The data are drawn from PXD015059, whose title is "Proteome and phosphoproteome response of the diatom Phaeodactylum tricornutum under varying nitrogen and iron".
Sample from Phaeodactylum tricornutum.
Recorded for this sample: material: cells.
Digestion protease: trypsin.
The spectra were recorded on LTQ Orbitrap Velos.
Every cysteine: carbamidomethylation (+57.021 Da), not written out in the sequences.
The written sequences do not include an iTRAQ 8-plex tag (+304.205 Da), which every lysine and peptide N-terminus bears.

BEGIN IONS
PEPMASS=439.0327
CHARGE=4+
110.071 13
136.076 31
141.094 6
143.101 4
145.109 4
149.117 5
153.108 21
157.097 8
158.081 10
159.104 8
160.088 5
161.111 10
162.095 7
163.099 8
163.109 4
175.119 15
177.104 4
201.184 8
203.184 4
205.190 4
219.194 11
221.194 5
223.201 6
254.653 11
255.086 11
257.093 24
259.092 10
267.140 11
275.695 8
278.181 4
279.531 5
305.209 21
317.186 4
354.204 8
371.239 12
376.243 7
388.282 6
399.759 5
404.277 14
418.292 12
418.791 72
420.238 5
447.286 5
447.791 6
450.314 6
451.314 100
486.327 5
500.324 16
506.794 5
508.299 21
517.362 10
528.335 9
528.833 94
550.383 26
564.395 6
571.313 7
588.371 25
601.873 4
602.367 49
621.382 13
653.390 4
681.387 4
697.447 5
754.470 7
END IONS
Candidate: VKYGFVK (confidence 99%)
Modifications: only the fixed ones; Monoisotopic mass: 1752.1066 Da; Precursor error: -2.8 ppm; Bonds covered: 6 of 6; Source protein: Uncharacterized protein (PTTT1_LOCUS50149, A0A8J9XCI6); Position in protein: 104-110; Taxon: Phaeodactylum tricornutum; Measured neutral mass: 1752.102 Da; Order taken from the database: none
Fragment annotation:
  451.314 y1
  528.833 b4^2
  418.791 b2^2
  602.367 b5^2
  136.076 Y immonium
  550.383 y2
  305.209 cleaved tag
  500.324 b3^2
  404.277 b1
  275.695 y2^2
  754.470 y4
  697.447 y3
  653.390 internal KYG